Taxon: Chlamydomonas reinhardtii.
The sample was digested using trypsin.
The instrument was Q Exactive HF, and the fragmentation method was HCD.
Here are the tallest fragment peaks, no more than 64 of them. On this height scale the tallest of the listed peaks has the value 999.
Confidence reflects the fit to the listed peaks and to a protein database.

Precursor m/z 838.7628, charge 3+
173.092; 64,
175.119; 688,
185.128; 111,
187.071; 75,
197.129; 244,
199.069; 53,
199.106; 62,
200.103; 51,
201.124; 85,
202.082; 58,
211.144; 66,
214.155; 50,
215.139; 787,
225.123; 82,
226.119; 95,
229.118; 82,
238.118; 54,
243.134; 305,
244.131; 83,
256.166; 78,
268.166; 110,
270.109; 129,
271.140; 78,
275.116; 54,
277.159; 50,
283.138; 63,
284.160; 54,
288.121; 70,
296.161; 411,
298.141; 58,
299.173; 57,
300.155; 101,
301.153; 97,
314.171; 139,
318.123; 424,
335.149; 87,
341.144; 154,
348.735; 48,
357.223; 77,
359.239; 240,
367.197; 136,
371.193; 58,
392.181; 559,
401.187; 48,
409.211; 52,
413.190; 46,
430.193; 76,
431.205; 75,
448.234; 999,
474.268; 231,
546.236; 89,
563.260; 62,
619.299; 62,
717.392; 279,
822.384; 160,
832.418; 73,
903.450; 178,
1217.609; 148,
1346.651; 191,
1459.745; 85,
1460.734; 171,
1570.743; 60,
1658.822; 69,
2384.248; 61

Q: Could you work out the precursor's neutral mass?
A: 2513.267 Da, where the mass equals 3 times (m/z − 1.00728).

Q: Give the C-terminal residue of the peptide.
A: R, arginine.

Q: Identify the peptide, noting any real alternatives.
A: EIAALDATAAQLESNIADKDDALR
Est. probability: 99%

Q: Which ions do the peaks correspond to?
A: a2 at 215.14 | y1 at 175.12 | b3-18 at 296.16 | b2 at 243.13 | y6 at 717.39 | y3 at 359.24 | y4 at 474.27 | y12 at 1346.65 | y8 at 903.45 | y11 at 1217.61 | b3 at 314.17 | b4-18 at 367.20 | DAT-18 internal at 270.11 | IA internal at 185.13 | ALD internal at 300.16 | LD-28 internal at 201.12 | y13 at 1459.75 | b2-18 at 225.12 | LD internal at 229.12 | IAA internal at 256.17 | AAQ internal at 271.14 | ADKD internal at 430.19 | DA internal at 187.07 | y7 at 832.42 | DAT internal at 288.12 | y15 at 1658.82 | AT internal at 173.09 | y14-17 at 1570.74 | QLE internal at 371.19 | SN internal at 202.08 | NIA internal at 299.17 | AQ internal at 200.10